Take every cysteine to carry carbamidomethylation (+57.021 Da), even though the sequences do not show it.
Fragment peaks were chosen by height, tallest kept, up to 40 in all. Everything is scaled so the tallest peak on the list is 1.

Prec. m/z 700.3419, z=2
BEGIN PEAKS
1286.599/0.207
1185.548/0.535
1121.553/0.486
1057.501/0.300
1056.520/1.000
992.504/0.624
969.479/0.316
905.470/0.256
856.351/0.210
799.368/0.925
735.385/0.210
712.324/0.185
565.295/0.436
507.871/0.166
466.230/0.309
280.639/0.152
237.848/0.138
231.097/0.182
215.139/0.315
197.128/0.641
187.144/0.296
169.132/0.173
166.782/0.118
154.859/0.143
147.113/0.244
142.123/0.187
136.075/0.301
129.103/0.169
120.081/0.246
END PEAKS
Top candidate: LTESGLSM[Oxidation]VTW[Dioxidation]K
Match probability: 90%
Calculated mass: 1398.6701 Da
Precursor mass error: -0.6 ppm
Matched intensity: 75%
Cleavages seen: 9 of 11
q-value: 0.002
Precursor neutral mass: 1398.669 Da
Order not shown by the fragments: G5-L6, T10-W11
Peaks accounted for: 129.103 -> y1-H2O, 147.113 -> y1, 187.144 -> a2, 197.128 -> b2-H2O, 215.139 -> b2, 231.097 -> int TE, 466.230 -> y3, 565.295 -> y4, 712.324 -> y5, 799.368 -> y6, 905.470 -> y8-CH4SO, 969.479 -> y8, 992.504 -> y9-CH4SO, 1056.520 -> y9, 1121.553 -> y10-CH4SO, 1185.548 -> y10, 1286.599 -> y11

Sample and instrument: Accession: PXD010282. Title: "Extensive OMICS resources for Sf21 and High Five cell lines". Species listed for the study: Spodoptera frugiperda and Trichoplusia ni. Proteolytic enzyme: trypsin. Multiply charged fragments may be listed at their singly charged m/z, since the data were charge-deconvoluted.